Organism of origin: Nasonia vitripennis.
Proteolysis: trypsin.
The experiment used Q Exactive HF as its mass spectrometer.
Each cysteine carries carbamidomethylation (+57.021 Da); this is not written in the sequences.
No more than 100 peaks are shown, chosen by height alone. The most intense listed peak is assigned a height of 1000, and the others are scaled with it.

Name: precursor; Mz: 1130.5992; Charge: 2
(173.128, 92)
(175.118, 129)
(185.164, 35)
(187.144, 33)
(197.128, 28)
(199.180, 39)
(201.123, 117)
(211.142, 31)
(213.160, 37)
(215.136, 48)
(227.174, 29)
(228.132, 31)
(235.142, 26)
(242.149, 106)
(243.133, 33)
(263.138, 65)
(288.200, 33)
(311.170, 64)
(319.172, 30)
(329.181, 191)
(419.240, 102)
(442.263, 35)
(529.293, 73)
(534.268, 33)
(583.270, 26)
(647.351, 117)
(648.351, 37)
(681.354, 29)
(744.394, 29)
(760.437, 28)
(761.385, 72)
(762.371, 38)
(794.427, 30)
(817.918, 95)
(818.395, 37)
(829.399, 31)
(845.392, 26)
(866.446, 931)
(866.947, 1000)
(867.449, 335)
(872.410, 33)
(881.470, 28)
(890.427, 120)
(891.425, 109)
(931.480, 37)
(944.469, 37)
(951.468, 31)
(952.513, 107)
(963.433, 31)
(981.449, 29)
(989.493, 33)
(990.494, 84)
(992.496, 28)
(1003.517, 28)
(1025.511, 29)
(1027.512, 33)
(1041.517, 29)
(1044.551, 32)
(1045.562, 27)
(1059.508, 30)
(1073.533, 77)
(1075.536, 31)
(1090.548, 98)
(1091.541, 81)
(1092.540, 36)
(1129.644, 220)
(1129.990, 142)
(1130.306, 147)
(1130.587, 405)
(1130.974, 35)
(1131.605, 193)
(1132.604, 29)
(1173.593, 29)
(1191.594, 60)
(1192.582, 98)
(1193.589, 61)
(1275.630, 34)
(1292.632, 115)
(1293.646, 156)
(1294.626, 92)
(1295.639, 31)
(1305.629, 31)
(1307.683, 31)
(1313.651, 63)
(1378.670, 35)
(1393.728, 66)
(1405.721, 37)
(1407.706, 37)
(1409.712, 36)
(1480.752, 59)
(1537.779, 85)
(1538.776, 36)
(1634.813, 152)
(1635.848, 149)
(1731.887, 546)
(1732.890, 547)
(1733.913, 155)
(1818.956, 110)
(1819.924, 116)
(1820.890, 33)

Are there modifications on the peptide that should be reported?
Modifications to report: none.

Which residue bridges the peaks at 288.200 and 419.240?
The gap amounts to 131.040; the matching residue is methionine (M) at residue mass 131.040.

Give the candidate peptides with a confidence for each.
#1 SLQLSPPGSFNMQIILDMLR | near certain, 99%

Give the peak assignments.
173.128: a_2
175.118: y_1
199.180: int(II-CO)
201.123: b_2
227.174: int(II)
242.149: int(LQ)
288.200: y_2
311.170: b_3-H2O
329.181: b_3
419.240: y_3
442.263: b_4
529.293: b_5
534.268: y_4
647.351: y_5
648.351: y_5 iso1
760.437: y_6
817.918: y_14++
866.446: y_15++
866.947: y_15++ iso1
867.449: y_15++ iso2
1130.587: precursor++
1393.728: y_11
1480.752: y_12
1537.779: y_13
1538.776: y_13 iso1
1634.813: y_14
1731.887: y_15
1732.890: y_15 iso1

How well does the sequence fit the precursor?
Since the calculated m/z is 1130.5950, the error works out to +3.7 ppm.

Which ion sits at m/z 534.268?
The peak at m/z 534.268 is the ion y_4, which here means the last 4 residues (DMLR), charge 1+.

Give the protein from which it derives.
Uncharacterized protein (A0A7M7Q3P4), residues 955 to 974.

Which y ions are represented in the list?
y1, y2, y3, y4, y5, y6, y11, y12, y13, y14 and y15.